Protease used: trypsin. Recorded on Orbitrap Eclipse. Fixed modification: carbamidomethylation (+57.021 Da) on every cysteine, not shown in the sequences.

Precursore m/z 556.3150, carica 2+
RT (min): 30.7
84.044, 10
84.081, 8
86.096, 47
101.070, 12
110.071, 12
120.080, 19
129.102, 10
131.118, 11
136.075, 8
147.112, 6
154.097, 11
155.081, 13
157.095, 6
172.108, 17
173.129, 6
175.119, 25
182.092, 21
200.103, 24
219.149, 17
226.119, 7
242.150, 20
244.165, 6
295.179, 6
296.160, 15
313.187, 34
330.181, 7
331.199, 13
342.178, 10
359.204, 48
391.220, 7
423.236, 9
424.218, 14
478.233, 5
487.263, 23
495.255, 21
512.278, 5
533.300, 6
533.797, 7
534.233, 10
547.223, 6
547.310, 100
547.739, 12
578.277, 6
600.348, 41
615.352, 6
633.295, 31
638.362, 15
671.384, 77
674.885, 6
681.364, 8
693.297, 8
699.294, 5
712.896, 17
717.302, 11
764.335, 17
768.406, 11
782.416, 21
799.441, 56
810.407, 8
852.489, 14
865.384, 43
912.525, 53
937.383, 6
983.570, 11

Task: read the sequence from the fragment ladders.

Precursor: m/z 556.3150; charge: 2+; neutral mass: 1110.615 Da.

We read the y series from the C-terminus, starting from water plus a proton (19.018):
y1 175.119: +156.101 = R
y3 359.204: +184.085 = a gap consistent with P + S
y4 487.263: +128.059 = Q
y5 600.348: +113.085 = L/I
y6 671.384: +71.036 = A
y7 799.441: +128.057 = Q
y8 912.525: +113.084 = L/I
y9 983.570: +71.045 = A
Intact peptide (MH+) less the final y ion: 128.05 = Q

b ions in order from the N-terminus, measured from a proton (1.007):
b2 200.103: +199.096 = a gap consistent with A + Q
b3 313.187: +113.084 = L/I
b5 512.278: +199.091 = a gap consistent with A + Q

Putting the steps together: QALQALQ[184.085]R. This is not a full sequence. Mass does not tell L from I, so L stands for either.

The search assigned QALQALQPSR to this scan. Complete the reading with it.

Gap 184.085 -> PS (184.085)
Its calculated mass is 1110.615 Da, and the precursor gives 1110.615.

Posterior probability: 99%
Interpreted peaks: 84.04 imm. Q-NH3, 86.10 imm. L/I, 101.07 a1, 172.11 a2, 175.12 y1, 182.09 b2-H2O, 200.10 b2, 226.12 int QP, 242.15 int LQ, 295.18 b3-H2O, 296.16 b3-NH3, 313.19 b3, 342.18 y3-NH3, 359.20 y3, 391.22 y7-H2O(2+), 423.24 b4-H2O, 424.22 b4-NH3, 487.26 y4, 495.26 b5-NH3, 512.28 b5, 547.31 precursor-H2O(2+), 600.35 y5, 671.38 y6, 782.42 y7-NH3, 799.44 y7, 912.53 y8, 983.57 y9